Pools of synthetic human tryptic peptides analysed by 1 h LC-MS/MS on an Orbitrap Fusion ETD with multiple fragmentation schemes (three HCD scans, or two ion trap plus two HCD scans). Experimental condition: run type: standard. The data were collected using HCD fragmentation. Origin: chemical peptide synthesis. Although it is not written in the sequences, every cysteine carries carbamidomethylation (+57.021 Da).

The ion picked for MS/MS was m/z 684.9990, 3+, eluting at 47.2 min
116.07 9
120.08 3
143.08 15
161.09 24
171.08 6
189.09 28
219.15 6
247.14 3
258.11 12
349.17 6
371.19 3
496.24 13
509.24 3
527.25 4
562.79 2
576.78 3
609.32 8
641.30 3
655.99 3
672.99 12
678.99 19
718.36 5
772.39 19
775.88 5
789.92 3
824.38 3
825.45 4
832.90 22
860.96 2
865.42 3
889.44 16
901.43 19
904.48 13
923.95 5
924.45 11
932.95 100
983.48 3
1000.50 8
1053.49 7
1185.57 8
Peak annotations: 120.08 is imm. F, 161.09 is a2, 171.08 is b2-H2O, 189.09 is b2, 258.11 is b3-H2O, 349.17 is y3, 371.19 is b4-H2O, 496.24 is y4, 527.25 is b10++, 576.78 is b11++, 609.32 is y5, 641.30 is b12++, 655.99 is y17+++, 678.99 is parent-H2O+++, 718.36 is y12++, 772.39 is y6, 775.88 is y13++, 824.38 is y14-NH3++, 832.90 is y14++, 889.44 is y15++, 901.43 is y7, 923.95 is y16-H2O++, 924.45 is y16-NH3++, 932.95 is y16++, 983.48 is y17++, 1000.50 is y8, 1053.49 is b10, 1185.57 is y10
Candidate peptides:
1. STSLNDHLGQVEYIFSDK [confident]
Formula: C90H137N23O32
Mass error: -2.3 ppm
Intensity explained: 83%
Bonds covered: 13 of 17
Precursor neutral mass: 2051.975 Da